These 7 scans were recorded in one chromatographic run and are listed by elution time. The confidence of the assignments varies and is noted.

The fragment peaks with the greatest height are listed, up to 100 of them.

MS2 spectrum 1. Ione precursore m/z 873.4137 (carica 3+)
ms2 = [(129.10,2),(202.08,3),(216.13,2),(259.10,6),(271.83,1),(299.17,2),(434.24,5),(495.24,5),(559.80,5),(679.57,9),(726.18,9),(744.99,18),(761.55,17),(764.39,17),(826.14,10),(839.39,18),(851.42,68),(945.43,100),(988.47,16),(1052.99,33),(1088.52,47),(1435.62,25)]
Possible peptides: {"NSGLAASKPDSGVSEETHSTSTASAAR": "very likely"}
Observed mass: 2617.219 Da
Peak assignments: y8 764.39, y9 851.42, y10 988.47, y17++ 839.39, y19++ 945.43, y21++ 1052.99, y22++ 1088.52, b2 202.08, b3 259.10, SK internal 216.13

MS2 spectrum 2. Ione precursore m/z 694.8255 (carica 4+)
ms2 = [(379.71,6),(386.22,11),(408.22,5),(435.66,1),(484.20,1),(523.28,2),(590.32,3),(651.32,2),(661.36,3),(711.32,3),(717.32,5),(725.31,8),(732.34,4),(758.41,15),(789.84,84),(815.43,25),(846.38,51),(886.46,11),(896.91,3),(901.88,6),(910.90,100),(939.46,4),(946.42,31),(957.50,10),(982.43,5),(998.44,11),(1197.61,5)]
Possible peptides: no reliable match
Observed mass: 2775.273 Da

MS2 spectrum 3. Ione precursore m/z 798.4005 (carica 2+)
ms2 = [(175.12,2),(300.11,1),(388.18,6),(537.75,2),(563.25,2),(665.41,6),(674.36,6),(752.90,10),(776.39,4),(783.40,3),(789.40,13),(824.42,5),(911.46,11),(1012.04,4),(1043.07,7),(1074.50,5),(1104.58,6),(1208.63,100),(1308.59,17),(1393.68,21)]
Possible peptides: {"AC[Carbamidomethyl]RPSLSGTGSYAIR": "very likely"}
Observed mass: 1594.786 Da
Peak assignments: y1 175.12, y8 824.42, y9 911.46, y12 1208.63, b3 388.18, b11 1074.50, b11++ 537.75, b13 1308.59, y13-NH3++ 674.36, parent-H2O++ 789.40

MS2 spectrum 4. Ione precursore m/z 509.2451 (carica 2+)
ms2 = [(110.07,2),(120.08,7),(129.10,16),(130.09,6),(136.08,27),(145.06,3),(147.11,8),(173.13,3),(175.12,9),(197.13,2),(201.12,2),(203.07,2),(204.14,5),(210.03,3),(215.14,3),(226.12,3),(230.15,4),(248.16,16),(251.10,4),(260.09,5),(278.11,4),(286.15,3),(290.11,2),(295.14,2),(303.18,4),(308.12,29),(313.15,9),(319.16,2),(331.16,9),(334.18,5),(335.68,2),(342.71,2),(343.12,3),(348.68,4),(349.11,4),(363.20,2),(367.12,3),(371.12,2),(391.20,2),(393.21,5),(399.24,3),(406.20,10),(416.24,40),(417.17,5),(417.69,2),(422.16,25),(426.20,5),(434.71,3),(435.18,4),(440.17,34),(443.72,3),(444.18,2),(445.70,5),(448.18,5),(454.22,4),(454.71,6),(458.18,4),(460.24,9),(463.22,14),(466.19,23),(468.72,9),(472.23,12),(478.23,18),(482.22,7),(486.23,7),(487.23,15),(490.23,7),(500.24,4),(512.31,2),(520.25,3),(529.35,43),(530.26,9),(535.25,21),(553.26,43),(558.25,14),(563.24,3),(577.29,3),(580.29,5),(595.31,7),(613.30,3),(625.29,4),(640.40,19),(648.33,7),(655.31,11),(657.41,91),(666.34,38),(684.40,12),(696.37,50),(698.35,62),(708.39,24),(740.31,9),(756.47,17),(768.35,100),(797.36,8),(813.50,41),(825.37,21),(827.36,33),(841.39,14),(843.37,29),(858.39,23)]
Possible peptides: no peptide assigned
Observed mass: 1016.476 Da

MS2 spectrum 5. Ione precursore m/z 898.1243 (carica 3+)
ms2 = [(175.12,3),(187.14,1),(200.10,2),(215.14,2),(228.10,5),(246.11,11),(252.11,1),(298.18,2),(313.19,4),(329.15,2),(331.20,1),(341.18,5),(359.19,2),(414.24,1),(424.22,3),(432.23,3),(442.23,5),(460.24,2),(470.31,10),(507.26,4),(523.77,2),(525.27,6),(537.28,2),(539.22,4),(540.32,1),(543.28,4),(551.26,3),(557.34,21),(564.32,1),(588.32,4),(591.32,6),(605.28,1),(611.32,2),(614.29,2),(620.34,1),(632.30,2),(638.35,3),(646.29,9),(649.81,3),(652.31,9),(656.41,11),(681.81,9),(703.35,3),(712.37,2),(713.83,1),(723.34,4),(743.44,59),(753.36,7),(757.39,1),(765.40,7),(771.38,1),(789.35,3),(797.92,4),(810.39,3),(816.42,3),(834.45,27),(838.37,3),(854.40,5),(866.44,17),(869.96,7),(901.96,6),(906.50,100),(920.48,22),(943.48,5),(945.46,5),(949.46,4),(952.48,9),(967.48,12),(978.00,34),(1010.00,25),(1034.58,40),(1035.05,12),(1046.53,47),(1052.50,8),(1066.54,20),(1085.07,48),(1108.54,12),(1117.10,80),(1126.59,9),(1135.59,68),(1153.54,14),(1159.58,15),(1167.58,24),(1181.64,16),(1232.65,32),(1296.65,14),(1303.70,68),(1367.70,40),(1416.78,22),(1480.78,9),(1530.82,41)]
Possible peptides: {"SGTLTTLDTAHNIADM[Oxidation]KYSVSPVVR": "near certain"}
Observed mass: 2691.351 Da
Peak assignments: y1 175.12, y4 470.31, y5 557.34, y6 656.41, y7 743.44, y8 906.50, y10 1181.64, y10++ 591.32, y11 1296.65, y12 1367.70, y13 1480.78, y14++ 797.92, y15++ 866.44, y16++ 901.96, y17++ 952.48, y18++ 1010.00, y19++ 1066.54, y21++ 1167.58, y22+++ 816.42, b3 246.11, b4 359.19, b5 460.24, y5-NH3 540.32, y12-CH4SO 1303.70, y13-CH4SO 1416.78, y15-CH4SO++ 834.45, y16-CH4SO++ 869.96, y17-CH4SO++ 920.48, y18-CH4SO++ 978.00, y20-NH3++ 1108.54, y21-CH4SO++ 1135.59, b3-H2O 228.10, b4-H2O 341.18, b5-H2O 442.23, b6-H2O 543.28, b8-H2O 771.38, b10-H2O 943.48, a4 331.20, TL-CO internal 187.14, TL internal 215.14, HN internal 252.11

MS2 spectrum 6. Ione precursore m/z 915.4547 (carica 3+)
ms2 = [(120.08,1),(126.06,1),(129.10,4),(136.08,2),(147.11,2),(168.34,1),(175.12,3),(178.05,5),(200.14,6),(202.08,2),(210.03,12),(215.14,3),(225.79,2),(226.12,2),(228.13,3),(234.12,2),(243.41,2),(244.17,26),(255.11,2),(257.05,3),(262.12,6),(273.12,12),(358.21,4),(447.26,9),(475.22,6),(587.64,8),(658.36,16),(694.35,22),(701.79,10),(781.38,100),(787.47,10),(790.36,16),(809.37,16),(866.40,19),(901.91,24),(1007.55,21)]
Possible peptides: unassigned
Observed mass: 2743.342 Da

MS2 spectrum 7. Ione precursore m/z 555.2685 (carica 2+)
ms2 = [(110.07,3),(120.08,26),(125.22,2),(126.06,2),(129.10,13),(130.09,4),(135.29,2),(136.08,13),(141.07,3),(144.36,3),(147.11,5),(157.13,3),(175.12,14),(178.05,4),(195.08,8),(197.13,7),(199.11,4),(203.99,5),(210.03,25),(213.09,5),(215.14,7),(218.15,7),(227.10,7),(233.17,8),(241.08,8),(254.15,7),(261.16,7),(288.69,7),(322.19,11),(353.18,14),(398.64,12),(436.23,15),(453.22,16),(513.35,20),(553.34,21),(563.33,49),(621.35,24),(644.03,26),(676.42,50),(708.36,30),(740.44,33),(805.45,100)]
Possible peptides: unassigned
Observed mass: 1108.522 Da

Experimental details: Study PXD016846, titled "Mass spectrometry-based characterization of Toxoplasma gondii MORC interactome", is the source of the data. The study's record names Toxoplasma gondii RH and Toxoplasma gondii PRU. Conditions of this sample: genotype: HA-Flag-tagged MORC, ku80 knockout; material: parasite cell extract, affinity purified eluate gel band; treatment: anti-FLAG pull-down of MORC. Proteins were subjected to digestion with trypsin.